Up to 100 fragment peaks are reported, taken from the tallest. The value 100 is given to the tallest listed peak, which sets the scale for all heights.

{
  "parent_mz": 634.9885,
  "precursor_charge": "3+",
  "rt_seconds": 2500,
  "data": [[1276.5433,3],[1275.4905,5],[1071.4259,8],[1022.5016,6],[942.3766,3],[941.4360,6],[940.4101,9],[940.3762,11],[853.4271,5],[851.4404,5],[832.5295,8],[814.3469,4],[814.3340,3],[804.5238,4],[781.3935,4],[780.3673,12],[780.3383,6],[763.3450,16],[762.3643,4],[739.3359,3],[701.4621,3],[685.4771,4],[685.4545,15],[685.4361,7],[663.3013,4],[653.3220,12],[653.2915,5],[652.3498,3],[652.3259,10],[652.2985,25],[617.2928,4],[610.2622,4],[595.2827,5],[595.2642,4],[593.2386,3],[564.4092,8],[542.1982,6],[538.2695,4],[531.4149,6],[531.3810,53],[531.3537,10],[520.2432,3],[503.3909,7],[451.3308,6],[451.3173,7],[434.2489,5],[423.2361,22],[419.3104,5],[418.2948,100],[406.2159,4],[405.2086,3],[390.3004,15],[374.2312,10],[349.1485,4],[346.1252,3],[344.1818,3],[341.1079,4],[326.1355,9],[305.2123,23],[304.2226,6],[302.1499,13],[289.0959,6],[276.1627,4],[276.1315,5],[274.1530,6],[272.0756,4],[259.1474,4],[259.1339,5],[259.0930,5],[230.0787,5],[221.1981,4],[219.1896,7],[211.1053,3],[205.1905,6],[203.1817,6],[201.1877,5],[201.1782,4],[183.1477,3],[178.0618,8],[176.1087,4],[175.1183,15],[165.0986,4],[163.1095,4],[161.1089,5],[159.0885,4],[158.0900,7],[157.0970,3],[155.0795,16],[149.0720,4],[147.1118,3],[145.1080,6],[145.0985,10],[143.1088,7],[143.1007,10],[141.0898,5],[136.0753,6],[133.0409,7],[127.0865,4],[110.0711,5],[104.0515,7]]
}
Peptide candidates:
  [+304.2054]-IIPGFMC[+57.0215]QGGDFTR [99%]
Modifications: an iTRAQ 8-plex tag on the N-terminus and carbamidomethylation on C7 | Molecular formula: C77[13C]7H131N22[15N]O23S2 | Share of listed intensity explained: 52% | Residues the ladder does not order: P3-G4
Assignments: 175.1183 y1, 276.1627 y2, 423.2361 y3, 538.2695 y4, 595.2827 y5, 652.2985 y6, 780.3673 y7, 940.4101 y8, 1071.4259 y9, 418.2948 b1, 531.3810 b2, 685.4545 b4, 832.5295 b5, 158.0900 y1-NH3, 406.2159 y3-NH3, 520.2432 y4-H2O, 762.3643 y7-H2O, 763.3450 y7-NH3, 390.3004 a1, 503.3909 a2, 804.5238 a5, 127.0865 int PG-CO, 155.0795 int PG, 230.0787 int GGD, 289.0959 int C[+57.0215]Q, 302.1499 int PGF, 104.0515 Imm-M, 305.2123 intact tag

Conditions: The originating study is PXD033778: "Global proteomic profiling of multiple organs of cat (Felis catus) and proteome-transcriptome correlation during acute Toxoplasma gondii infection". organism=Felis catus. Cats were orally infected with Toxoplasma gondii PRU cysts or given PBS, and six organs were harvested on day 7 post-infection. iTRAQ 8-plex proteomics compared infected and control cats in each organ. The sample: time: 7 days post-infection. Digestion protease: trypsin. Source instrument: TripleTOF 5600.